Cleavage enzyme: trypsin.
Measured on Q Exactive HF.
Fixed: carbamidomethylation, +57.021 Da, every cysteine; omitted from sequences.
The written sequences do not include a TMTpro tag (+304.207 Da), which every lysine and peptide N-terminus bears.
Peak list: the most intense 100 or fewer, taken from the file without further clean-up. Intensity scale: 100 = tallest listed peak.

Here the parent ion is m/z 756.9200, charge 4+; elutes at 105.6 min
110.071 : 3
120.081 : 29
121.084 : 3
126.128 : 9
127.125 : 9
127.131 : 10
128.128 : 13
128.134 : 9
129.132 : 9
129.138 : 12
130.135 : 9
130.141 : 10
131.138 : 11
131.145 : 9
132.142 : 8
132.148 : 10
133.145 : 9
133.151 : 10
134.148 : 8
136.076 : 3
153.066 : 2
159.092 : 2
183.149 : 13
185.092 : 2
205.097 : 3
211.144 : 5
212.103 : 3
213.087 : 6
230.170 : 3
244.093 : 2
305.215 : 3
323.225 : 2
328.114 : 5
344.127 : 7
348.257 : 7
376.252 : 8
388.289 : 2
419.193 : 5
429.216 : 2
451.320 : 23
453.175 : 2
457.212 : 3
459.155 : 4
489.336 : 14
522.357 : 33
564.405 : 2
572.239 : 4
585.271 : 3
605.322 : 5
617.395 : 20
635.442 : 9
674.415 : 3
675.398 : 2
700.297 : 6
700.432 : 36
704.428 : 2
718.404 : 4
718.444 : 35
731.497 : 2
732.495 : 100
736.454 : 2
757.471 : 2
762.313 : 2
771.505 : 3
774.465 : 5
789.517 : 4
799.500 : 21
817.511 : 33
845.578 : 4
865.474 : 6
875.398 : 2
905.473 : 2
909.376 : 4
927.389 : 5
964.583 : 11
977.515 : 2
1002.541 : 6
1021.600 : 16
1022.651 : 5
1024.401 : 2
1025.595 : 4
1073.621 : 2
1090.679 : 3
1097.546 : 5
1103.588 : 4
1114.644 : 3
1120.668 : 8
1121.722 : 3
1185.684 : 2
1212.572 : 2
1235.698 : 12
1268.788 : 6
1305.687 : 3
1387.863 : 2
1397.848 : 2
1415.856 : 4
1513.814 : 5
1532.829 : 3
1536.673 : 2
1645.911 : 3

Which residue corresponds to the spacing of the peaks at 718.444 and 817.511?
The peaks are 99.067 apart, matching valine (V) with residue mass 99.068.

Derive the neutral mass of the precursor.
The m/z less the proton mass (1.00728), all multiplied by 4, is 3023.651 Da.

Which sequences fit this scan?
AIQTVFGVDPDMIQDGSTIPIAK
Certainty: very high
Runners-up: nothing close

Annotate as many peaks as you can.
451.32,y1 +K
522.36,y2 +A
635.44,y3 +I
732.50,y4 +P
845.58,y5 +I
1090.68,y8 +GST
1002.54,y16^2
376.25,b1 +A
489.34,b2 +I
617.40,b3 +Q
718.44,b4 +T
817.51,b5 +V
964.58,b6 +F
1021.60,b7 +G
1120.67,b8 +V
1235.70,b9 +D
700.43,b4-18
799.50,b5-18
348.26,a1
789.52,a5
183.15,int(IP-28)
185.09,int(DP-28)
205.10,int(FG)
211.14,int(IP)
213.09,int(DP)
244.09,int(QD)
328.11,int(DPD)
344.13,int(PDM)
419.19,int(FGVD)
457.21,int(PDMI)
459.16,int(DPDM)
585.27,int(PDMIQ)
700.30,int(PDMIQD)
120.08,imm F
305.22,intact tag
126.13,tag reporter
127.13,tag reporter
127.13,tag reporter
128.13,tag reporter
128.13,tag reporter
129.13,tag reporter
129.14,tag reporter
130.14,tag reporter
130.14,tag reporter
131.14,tag reporter
131.15,tag reporter
132.14,tag reporter
132.15,tag reporter
133.15,tag reporter
133.15,tag reporter
134.15,tag reporter
121.08,imm F M+1

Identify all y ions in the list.
y1, y2, y3, y4, y5, y8 and y16.

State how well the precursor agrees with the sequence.
A theoretical m/z of 756.9197 puts the error at +0.3 ppm.

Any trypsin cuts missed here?
Missed sites: 0.